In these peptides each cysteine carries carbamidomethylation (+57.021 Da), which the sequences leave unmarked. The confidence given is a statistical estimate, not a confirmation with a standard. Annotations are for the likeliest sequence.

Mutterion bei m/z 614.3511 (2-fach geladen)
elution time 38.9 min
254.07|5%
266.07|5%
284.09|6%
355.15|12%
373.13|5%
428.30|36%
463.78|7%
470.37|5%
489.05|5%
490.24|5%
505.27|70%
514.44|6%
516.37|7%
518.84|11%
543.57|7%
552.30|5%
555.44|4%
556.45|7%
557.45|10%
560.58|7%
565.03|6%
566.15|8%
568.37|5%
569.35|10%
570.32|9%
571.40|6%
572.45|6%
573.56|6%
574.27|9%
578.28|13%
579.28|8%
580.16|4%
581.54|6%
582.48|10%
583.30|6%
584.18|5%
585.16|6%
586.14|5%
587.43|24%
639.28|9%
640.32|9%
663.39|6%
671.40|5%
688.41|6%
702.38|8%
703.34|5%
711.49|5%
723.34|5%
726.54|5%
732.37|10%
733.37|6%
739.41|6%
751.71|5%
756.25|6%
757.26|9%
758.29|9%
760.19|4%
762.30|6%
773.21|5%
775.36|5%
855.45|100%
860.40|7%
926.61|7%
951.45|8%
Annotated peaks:
557.45,y5
855.45,y8 +PSN
428.30,y8^2+
926.61,y9 +A
505.27,y10-18^2+
284.09,b3-18
355.15,b4-18
951.45,b10-17
Call: LSTAPSNSPILK
Reliability: 99%
Molecular formula: C54H94N14O18
Precursor error: +0.5 ppm
Explained intensity: 39%
Bonds covered: 3 of 11
From protein: Angiomotin-like protein 1 (Amotl1, Q9D4H4)

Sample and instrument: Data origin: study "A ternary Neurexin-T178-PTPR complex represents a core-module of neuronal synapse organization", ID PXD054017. The study's record names Mus musculus and Rattus norvegicus. The protease used was trypsin. Fragmented by CID. Low-resolution MS/MS; allow 0.5 m/z on fragment masses.